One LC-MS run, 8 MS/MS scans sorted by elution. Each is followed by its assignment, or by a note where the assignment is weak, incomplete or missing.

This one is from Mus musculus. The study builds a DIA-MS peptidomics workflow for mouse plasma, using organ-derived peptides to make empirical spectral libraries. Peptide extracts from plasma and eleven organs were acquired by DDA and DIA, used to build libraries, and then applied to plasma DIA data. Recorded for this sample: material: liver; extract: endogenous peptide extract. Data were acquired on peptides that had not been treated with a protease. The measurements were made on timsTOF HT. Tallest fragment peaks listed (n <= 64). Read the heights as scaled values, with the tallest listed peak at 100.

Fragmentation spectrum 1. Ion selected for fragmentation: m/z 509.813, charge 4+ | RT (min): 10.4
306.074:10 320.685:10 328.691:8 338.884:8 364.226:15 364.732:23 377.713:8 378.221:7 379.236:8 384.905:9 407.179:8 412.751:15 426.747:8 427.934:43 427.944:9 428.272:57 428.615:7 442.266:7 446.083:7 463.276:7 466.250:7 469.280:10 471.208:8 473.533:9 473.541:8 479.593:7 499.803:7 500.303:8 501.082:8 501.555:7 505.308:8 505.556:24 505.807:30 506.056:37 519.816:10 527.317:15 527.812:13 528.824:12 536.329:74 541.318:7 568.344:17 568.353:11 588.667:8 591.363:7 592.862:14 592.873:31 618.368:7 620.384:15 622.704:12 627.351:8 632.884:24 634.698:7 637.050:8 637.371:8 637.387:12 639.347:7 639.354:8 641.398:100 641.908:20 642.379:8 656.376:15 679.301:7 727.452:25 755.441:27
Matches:
  KLREEVPLGQSIARRRK (prob. 90%)
Bonds covered: 5 of 16
Assigned peaks:
641.40 → y11²⁺
536.33 → y9²⁺
428.27 → y11³⁺ isotope
427.93 → y11³⁺
506.06 → precursor-NH3⁴⁺ 2nd isotope
592.87 → y10²⁺
505.81 → precursor-NH3⁴⁺ isotope
755.44 → b6
727.45 → a6
505.56 → precursor-NH3⁴⁺
632.88 → y11-NH3²⁺
527.32 → y9-H2O²⁺
656.38 → b5
527.81 → y9-NH3²⁺
338.88 → y8³⁺
505.31 → precursor-H2O⁴⁺
328.69 → b5²⁺
426.75 → b7²⁺
378.22 → b6²⁺
639.35 → b5-NH3

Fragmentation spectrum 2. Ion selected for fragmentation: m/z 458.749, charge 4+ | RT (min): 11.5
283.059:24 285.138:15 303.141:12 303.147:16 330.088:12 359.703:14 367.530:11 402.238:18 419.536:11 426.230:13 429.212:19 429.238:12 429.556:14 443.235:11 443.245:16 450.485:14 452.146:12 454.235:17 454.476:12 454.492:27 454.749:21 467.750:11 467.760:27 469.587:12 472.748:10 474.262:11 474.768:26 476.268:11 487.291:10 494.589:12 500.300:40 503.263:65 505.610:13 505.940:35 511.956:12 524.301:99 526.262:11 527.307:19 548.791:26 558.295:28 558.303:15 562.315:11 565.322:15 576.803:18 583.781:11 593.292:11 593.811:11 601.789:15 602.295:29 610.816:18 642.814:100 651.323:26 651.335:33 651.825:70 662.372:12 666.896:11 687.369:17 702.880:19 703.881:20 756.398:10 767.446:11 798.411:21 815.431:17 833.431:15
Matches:
  EAVQKSRTVDSKSLFH (prob. 90%)
Bonds covered: 6 of 15 | Protein match: Carbamoyl-phosphate synthase [ammonia], mitochondrial (Cps1, Q8C196)
Assigned peaks:
503.26 → y4
454.49 → precursor-NH3⁴⁺
548.79 → b10-H2O²⁺
702.88 → y12²⁺
303.15 → y2
285.14 → y2-H2O
833.43 → y7
359.70 → y6²⁺
426.23 → y11³⁺
756.40 → b14-H2O²⁺

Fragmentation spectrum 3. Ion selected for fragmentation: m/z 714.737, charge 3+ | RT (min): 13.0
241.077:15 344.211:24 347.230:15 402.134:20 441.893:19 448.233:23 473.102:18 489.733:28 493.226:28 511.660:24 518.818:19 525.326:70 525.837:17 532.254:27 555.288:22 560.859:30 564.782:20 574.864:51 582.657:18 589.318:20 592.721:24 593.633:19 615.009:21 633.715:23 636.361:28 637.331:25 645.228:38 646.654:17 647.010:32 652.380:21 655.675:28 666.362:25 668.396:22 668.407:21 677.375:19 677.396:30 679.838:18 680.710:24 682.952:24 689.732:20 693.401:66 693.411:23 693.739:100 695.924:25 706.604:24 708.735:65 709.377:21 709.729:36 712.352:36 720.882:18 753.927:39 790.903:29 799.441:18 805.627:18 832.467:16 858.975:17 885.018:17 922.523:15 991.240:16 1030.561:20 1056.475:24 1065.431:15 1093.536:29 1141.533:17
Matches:
  LSVKAKTAHIVLEDGTKM(ox)KG (prob. 90%)
Bonds covered: 6 of 19 | Protein match: Carbamoyl-phosphate synthase [ammonia], mitochondrial (Cps1, Q8C196)
Assigned peaks:
693.74 → precursor-CH4SO³⁺ isotope
525.33 → b10²⁺
693.40 → precursor-CH4SO³⁺
708.74 → precursor-H2O³⁺
574.86 → b11²⁺
1093.54 → y10
695.92 → b13²⁺
637.33 → y6
615.01 → y17³⁺
832.47 → b16²⁺

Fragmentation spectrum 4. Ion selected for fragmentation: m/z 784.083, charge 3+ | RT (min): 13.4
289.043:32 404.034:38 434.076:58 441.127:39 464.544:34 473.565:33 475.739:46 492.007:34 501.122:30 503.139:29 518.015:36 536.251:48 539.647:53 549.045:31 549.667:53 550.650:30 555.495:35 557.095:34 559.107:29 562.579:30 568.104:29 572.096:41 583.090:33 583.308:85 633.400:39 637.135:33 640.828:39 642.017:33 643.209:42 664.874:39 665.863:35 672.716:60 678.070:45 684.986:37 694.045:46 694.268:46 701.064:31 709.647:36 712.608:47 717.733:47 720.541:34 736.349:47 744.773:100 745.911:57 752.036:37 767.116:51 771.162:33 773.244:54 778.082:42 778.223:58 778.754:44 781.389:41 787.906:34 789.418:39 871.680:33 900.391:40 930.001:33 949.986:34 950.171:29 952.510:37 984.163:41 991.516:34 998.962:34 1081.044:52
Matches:
  AEAVQKSRTVDSKSLFHYRQ (prob. 60%)
Assigned peaks:
583.31 → y9²⁺
475.74 → y7²⁺
778.08 → precursor-H2O³⁺
640.83 → y10²⁺

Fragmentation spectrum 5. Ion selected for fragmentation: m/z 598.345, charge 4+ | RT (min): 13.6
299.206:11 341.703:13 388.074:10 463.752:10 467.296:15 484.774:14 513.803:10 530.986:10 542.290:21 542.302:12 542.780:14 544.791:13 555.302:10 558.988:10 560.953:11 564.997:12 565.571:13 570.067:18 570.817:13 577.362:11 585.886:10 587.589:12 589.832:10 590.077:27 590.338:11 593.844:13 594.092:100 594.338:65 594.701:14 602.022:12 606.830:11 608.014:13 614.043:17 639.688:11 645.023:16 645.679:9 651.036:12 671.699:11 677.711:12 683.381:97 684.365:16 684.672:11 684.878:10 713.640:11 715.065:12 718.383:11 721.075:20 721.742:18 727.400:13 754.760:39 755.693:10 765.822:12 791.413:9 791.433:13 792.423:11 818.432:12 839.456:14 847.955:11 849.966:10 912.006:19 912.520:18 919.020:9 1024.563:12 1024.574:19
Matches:
  KTLPQKIQELKGSQERHKEL (prob. 85%)
Bonds covered: 10 of 19
Assigned peaks:
594.09 → precursor-NH3⁴⁺
683.38 → y17³⁺
594.34 → precursor-NH3⁴⁺ isotope
754.76 → y19³⁺
542.29 → y9²⁺
721.08 → y18³⁺
912.01 → y15²⁺
467.30 → internal LPQK
839.46 → y14-NH3²⁺
341.70 → y5²⁺
727.40 → y12²⁺
593.84 → precursor-H2O⁴⁺
651.04 → y16³⁺
1024.56 → y17²⁺
847.96 → y14²⁺
299.21 → internal LKG
718.38 → y12-H2O²⁺
791.41 → y13²⁺

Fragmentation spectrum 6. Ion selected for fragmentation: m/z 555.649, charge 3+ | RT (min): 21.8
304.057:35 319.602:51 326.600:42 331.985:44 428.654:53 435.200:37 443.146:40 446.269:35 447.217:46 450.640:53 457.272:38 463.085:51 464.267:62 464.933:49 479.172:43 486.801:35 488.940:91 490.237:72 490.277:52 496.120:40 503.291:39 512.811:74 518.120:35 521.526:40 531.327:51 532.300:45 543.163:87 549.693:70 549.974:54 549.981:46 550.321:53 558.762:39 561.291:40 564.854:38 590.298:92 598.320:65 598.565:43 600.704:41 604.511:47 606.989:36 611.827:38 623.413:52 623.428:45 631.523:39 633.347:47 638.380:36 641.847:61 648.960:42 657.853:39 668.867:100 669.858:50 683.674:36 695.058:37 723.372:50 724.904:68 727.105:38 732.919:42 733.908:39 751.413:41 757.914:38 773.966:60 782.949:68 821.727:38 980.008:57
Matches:
  TVKAENNDGIHIILK (prob. 90%)
Bonds covered: 5 of 14 | Protein match: Upstream-binding protein 1 (Ubp1, Q811S7)
Assigned peaks:
668.87 → y12²⁺
590.30 → b11²⁺
549.97 → precursor-NH3³⁺
633.35 → y11²⁺
623.43 → y5
732.92 → y13²⁺
751.41 → b14-NH3²⁺
503.29 → y9-NH3²⁺
446.27 → y8-NH3²⁺

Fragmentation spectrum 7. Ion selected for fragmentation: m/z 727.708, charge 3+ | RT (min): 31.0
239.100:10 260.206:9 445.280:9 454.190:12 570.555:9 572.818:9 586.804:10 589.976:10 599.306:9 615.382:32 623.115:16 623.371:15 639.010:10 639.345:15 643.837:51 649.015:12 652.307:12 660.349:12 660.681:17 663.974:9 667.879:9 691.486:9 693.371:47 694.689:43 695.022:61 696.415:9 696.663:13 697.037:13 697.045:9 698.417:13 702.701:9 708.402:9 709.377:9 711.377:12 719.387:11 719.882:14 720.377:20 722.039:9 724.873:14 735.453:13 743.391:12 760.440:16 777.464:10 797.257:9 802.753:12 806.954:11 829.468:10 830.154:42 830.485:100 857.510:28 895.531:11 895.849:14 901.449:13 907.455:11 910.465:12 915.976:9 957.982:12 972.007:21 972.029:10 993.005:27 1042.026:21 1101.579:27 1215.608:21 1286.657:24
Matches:
  VPAINVNDSVTKSKFDNLYG (prob. 90%)
Bonds covered: 6 of 19
Assigned peaks:
695.02 → y19³⁺ isotope
694.69 → y19³⁺
993.01 → y18²⁺
972.01 → b18²⁺
910.47 → b9
586.80 → y10²⁺
239.10 → y2
722.04 → precursor-NH3³⁺
708.40 → b7

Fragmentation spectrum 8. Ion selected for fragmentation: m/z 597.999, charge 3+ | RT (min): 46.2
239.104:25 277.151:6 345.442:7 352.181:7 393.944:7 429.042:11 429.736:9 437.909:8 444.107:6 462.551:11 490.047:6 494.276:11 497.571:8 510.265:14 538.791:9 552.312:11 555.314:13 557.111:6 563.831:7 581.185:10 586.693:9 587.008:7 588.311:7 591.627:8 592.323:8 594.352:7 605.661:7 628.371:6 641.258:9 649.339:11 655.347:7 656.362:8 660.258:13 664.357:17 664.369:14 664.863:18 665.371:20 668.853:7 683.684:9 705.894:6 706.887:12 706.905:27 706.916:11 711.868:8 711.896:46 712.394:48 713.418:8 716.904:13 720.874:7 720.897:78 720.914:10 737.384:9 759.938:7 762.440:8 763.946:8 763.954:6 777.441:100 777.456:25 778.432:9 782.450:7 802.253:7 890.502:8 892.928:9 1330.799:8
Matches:
  SHGVLGLYRGLSSLLYG (prob. 90%)
Bonds covered: 6 of 16 | Protein match: Tricarboxylate transport protein, mitochondrial (Slc25a1, Q8JZU2)
Assigned peaks:
777.44 → b15²⁺
720.90 → b14²⁺
712.39 → b14-NH3²⁺
711.90 → b14-H2O²⁺
239.10 → y2
665.37 → b13²⁺ 2nd isotope
664.86 → b13²⁺ isotope
664.36 → b13²⁺
664.37 → b7
494.28 → b5
552.31 → y5
592.32 → precursor-NH3³⁺
655.35 → b13-H2O²⁺
352.18 → y3